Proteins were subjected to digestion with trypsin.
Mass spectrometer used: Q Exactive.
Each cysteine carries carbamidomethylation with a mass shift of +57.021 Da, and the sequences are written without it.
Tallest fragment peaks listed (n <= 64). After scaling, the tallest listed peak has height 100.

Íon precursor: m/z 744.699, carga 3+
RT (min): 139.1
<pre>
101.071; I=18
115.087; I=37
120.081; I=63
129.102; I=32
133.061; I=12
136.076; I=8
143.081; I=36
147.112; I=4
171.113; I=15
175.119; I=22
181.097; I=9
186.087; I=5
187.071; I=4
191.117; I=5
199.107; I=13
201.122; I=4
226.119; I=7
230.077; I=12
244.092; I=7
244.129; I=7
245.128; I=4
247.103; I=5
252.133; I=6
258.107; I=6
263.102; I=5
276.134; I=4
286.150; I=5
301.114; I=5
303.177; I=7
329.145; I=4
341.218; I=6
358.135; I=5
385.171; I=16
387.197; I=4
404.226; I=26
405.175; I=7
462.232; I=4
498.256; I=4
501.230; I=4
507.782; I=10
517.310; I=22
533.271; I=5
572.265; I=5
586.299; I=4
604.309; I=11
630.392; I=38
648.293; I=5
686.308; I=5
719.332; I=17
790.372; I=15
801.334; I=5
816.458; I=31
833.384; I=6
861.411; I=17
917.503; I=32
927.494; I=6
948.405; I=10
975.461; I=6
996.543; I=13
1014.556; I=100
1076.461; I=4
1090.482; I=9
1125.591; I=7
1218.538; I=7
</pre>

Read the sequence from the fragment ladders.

In neutral form, the 3+ precursor at m/z 744.699 has a mass of 2231.075 Da.

y series | from C-terminus | start H2O + H+ (19.018):
y1 175.119: +156.101 = R
y2 303.177: +128.058 = Q
y3 404.226: +101.049 = T
y4 517.310: +113.084 = L/I
y5 630.392: +113.082 = L/I
y? 816.458: +186.066 = a gap consistent with W, or A + D, or E + G
y? 917.503: +101.045 = T
y? 1014.556: +97.053 = P
Difference between MH+ and the last y ion: 1217.53 = a gap of unknown composition

Starting from a proton (1.007), the b series reads from the N-terminus:
b2 143.081: +142.074 = a mass that would fit A + A
b4 405.175: +262.094 = a gap consistent with D + F, or M + M
b5 533.271: +128.096 = K
b6 604.309: +71.038 = A
b7 719.332: +115.023 = D
b8 790.372: +71.040 = A
b9 861.411: +71.039 = A
b10 975.461: +114.050 = N
b11 1090.482: +115.021 = D
b12 1218.538: +128.056 = Q

Result: <gap 142.074><gap 262.094>KADAANDQPT<gap 186.066>LLTQR, incomplete where a mass is shown. Mass does not tell L from I, so L stands for either.

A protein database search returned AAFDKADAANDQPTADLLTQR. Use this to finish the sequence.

142.074: AA, 142.074 by calculation
262.094: FD, 262.095 by calculation
186.066: AD, 186.064 by calculation
Its calculated mass is 2231.082 Da, and the precursor gives 2231.075.

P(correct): 99%
Peaks accounted for:
  101.071 immonium Q
  115.087 a2
  120.081 immonium F
  143.081 b2
  171.113 PT-CO internal
  175.119 y1
  181.097 PT-H2O internal
  186.087 AN internal
  187.071 AD internal
  199.107 PT internal
  226.119 QP internal
  230.077 ND internal
  244.092 DQ internal
  244.129 DK internal
  258.107 ADA internal
  263.102 FD internal
  286.150 y2-NH3
  301.114 AND internal
  303.177 y2
  329.145 ADAA internal
  358.135 NDQ internal
  385.171 PTAD internal
  387.197 y3-NH3
  404.226 y3
  405.175 b4
  462.232 AFDK internal
  498.256 PTADL internal
  507.782 y9++
  517.310 y4
  533.271 b5
  586.299 b6-H2O
  604.309 b6
  630.392 y5
  719.332 b7
  790.372 b8
  816.458 y7
  861.411 b9
  917.503 y8
  975.461 b10
  996.543 y9-H2O
  1014.556 y9
  1090.482 b11
  1125.591 y10-NH3
  1218.538 b12